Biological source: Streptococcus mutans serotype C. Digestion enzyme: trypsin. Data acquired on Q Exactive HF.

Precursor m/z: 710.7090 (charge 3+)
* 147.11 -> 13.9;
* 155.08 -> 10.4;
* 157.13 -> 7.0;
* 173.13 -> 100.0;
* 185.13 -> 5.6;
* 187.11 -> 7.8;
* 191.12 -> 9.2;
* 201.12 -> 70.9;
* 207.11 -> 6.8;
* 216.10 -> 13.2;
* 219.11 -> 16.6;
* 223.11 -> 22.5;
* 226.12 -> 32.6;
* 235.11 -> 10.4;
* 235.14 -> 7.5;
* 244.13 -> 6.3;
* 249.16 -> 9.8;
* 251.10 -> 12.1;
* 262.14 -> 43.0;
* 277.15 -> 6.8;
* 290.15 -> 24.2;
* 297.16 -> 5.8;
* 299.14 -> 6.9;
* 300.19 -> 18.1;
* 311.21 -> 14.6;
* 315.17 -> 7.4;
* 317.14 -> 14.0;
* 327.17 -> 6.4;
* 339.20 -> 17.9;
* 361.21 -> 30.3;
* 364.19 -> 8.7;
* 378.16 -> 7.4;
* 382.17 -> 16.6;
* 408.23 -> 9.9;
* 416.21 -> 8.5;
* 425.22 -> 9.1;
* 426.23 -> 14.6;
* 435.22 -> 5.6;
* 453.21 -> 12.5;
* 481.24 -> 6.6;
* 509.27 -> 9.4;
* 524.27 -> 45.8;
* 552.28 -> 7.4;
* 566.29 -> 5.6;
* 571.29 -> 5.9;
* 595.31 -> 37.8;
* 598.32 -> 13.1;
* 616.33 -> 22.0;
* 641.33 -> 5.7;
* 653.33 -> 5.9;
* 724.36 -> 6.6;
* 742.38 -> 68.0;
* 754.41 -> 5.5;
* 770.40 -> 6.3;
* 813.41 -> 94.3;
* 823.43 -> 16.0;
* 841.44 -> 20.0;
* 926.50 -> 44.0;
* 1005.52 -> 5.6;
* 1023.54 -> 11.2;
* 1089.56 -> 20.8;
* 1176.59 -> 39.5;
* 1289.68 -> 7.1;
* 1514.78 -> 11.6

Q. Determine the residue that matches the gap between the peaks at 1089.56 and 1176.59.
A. Spacing 87.03 -> serine (S), residue mass 87.03.

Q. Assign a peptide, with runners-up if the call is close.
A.
1. SIVSQTPGAISYLAFAYVDK (confidence 99%)

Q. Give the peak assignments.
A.
ion	m/z
y1	147.11
internal PG	155.08
internal AI-28	157.13
a2	173.13
internal AI	185.13
internal VS	187.11
internal AF-28	191.12
b2	201.12
internal AY-28	207.11
internal SQ	216.10
internal AF	219.11
internal SY-28	223.11
internal PGA	226.12
internal AY	235.11
y2-18	244.13
internal YL-28	249.16
internal SY	251.10
y2	262.14
internal YL	277.15
internal AFA	290.15
internal VSQ-18	297.16
internal SQT-18	299.14
b3	300.19
internal VSQ	315.17
internal SQT	317.14
internal QTP	327.17
internal PGAI	339.20
y3	361.21
internal ISY	364.19
internal YVD	378.16
internal FAY	382.17
internal VSQT	416.21
internal PGAIS	426.23
internal AISY	435.22
internal FAYV	481.24
y4	524.27
y5	595.31
b6-18	598.32
b6	616.33
y6-18	724.36
y6	742.38
b8	770.40
y7	813.41
b9-18	823.43
b9	841.44
y8	926.50
b11-18	1023.54
y9	1089.56
y10	1176.59
y11	1289.68
y14	1514.78